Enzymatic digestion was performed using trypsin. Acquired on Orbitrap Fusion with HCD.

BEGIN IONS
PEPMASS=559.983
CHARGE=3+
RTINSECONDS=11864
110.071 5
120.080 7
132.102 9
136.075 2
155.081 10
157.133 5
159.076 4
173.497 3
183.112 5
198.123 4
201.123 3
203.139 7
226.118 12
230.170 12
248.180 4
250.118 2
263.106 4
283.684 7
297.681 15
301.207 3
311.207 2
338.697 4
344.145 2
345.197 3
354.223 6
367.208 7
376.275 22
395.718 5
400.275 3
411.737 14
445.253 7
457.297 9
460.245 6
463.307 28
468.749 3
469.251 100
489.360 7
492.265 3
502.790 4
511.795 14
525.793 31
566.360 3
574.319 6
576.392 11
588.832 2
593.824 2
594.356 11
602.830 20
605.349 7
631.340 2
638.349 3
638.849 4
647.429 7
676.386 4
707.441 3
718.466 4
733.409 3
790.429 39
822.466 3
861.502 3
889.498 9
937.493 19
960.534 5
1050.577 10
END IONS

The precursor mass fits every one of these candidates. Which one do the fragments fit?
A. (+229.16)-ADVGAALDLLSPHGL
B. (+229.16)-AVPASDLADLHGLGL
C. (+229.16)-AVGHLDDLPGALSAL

C, i.e. (+229.16)-AVGHLDDLPGALSAL. b and y ions with a match: 2 for A, 3 for B and 18 for C.

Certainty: 99%
Matched peaks:
469.251: b7^2
525.793: b8^2
602.830: b10^2
937.493: b7
297.681: b4^2
411.737: b6^2
230.170: whole tag
226.118: int PGA
594.356: b4
1050.577: b8
155.081: int PG
457.297: b3
132.102: y1
203.139: y2
460.245: b7-H2O^2
354.223: b5^2
574.319: b9^2
183.112: int LS-H2O
110.071: immonium H
159.076: int SA
638.849: b11^2 iso1
822.466: b6
400.275: b2
566.360: a4
638.349: b11^2
707.441: b5
201.123: int LS
301.207: b1
344.145: int LDD
593.824: b10-H2O^2